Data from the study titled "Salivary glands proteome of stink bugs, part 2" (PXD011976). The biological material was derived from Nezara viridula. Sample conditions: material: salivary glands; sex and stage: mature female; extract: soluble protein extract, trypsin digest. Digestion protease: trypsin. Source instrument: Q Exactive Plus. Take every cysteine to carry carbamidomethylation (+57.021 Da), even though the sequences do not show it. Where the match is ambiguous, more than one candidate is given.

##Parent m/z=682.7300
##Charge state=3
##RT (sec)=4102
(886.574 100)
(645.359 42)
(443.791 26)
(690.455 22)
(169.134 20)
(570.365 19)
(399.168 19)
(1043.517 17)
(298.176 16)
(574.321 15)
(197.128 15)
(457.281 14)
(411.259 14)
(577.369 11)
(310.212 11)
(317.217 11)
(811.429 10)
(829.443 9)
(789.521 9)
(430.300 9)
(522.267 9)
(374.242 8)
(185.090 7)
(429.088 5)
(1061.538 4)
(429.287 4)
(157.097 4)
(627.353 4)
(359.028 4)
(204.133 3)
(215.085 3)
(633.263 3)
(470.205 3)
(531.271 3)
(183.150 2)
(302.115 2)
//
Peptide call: SPIIYAPSMTVPVLFLLGK - confident
PTMs: none | Molecular formula: C99H160N20O24S | Calculated mass: 2045.1635 Da | Mass error: +2.3 ppm | Matched intensity: 88% | Backbone bonds with an ion: 14 of 18 | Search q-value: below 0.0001 | Protein match: acylaminoacyl-peptidase (NEZAVI_LOCUS8065, A0A9P0MMM0) | Protein's organism: Nezara viridula | Order taken from the database: S1-P2, P7-S8, M9-T10, G18-K19
Peak identities:
a2 157.097
VP-CO internal 169.134
b2 185.090
VP internal 197.128
y2 204.133
b3 298.176
PVL internal 310.212
y3 317.217
LFL internal 374.242
b4 411.259
y4 430.300
y8++ 443.791
PVLF internal 457.281
PVLFL internal 570.365
b5 574.321
y5 577.369
b6-H2O 627.353
b6 645.359
y6 690.455
y7 789.521
b8-H2O 811.429
b8 829.443
y8 886.574
b10-H2O 1043.517
b10 1061.538